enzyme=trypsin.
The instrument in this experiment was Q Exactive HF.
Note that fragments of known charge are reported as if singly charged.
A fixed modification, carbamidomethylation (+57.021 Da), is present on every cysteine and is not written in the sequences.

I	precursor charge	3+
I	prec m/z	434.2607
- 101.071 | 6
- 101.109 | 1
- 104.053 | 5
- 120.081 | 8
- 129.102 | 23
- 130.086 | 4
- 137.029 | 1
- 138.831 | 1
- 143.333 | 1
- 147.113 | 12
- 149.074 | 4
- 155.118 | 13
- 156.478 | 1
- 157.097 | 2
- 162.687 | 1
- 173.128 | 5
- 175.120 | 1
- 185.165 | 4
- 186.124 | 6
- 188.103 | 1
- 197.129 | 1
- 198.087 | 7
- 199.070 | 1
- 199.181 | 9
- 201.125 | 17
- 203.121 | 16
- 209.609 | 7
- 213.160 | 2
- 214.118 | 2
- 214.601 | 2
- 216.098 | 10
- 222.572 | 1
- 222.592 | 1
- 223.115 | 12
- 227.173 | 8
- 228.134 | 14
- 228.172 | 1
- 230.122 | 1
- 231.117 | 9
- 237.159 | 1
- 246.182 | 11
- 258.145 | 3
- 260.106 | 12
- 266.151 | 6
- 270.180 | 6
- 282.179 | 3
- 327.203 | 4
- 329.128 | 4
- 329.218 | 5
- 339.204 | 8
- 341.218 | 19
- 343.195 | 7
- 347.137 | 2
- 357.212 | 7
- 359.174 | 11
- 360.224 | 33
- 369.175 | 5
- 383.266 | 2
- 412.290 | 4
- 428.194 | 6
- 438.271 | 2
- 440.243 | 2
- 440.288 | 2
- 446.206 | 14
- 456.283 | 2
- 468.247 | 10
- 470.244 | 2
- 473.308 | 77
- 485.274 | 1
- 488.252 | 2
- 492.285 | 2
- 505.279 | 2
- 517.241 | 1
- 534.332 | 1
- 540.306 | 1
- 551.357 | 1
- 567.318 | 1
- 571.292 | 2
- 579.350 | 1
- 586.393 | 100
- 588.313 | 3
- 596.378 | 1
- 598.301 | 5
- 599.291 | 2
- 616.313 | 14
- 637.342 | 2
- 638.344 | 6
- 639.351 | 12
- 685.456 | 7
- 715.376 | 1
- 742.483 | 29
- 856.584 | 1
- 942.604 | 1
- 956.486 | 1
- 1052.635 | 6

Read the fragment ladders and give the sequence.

The precursor's neutral mass is 1299.760 Da, given m/z 434.2607 and charge 3+.

The y series goes from the C-terminus, and its starting value is water plus a proton (19.018):
y1 147.113: +128.095 = K
y2 246.182: +99.069 = V
y3 360.224: +114.042 = N
y4 473.308: +113.084 = L/I
y5 586.393: +113.085 = L/I
y6 685.456: +99.063 = V
y7 742.483: +57.027 = G
y9 942.604: +200.121 = a gap that fits L/I + S, or T + V (order open)
Subtracting the last y ion from MH+: 358.16 = residues not identified by this step

b series read N-terminus first; origin at a proton (1.007):
b2 231.117: +230.110 = a gap that fits E + T, or M + V (order open)
b3 359.174: +128.057 = Q
b4 446.206: +87.032 = S
b6 616.313: +170.107 = a gap that fits A + V, or G + L/I (order open)
b7 715.376: +99.063 = V

The complement of y 742.483 lies 113.09 from b 446.206: L/I

Together the steps give {230.110}QSLGVLLNVK, with each open stretch written as its mass. L stands for leucine or isoleucine, which have the same mass.

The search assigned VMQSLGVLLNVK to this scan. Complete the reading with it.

- VM: calculated 230.109, observed 230.110
Calculated mass 1299.758 Da; observed 1299.760 Da.

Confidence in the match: 99%
Fragment matches:
* 586.393 = y5
* 473.308 = y4
* 360.224 = y3
* 742.483 = y7
* 129.102 = y1-H2O
* 341.218 = int LLN
* 201.125 = int SL
* 203.121 = a2
* 228.134 = int LN
* 446.206 = b4
* 616.313 = b6
* 260.106 = int MQ
* 147.113 = y1
* 246.182 = y2
* 359.174 = b3
* 216.098 = int QS
* 231.117 = b2
* 685.456 = y6
* 198.087 = int QS-H2O
* 357.212 = int SLGV
* 343.195 = y3-NH3
* 186.124 = int NV-CO
* 428.194 = b4-H2O
* 101.071 = imm Q
* 1052.635 = y10-H2O
* 270.180 = int LGV
* 104.053 = imm M
* 598.301 = b6-H2O
* 173.128 = int SL-CO
* 130.086 = y1-NH3
* 327.203 = int LNV
* 185.165 = int VL-CO
* 329.128 = int MQS-H2O
* 588.313 = a6
* 258.145 = int SLG
* 157.097 = int GV
* 214.118 = int NV
* 213.160 = int VL
* 456.283 = y4-NH3
* 599.291 = b6-NH3
* 440.288 = int VLLN
* 347.137 = int MQS
* 383.266 = int LGVL
* 188.103 = int QS-CO
* 237.159 = y4++
* 942.604 = y9
* 715.376 = b7
* 228.172 = y2-H2O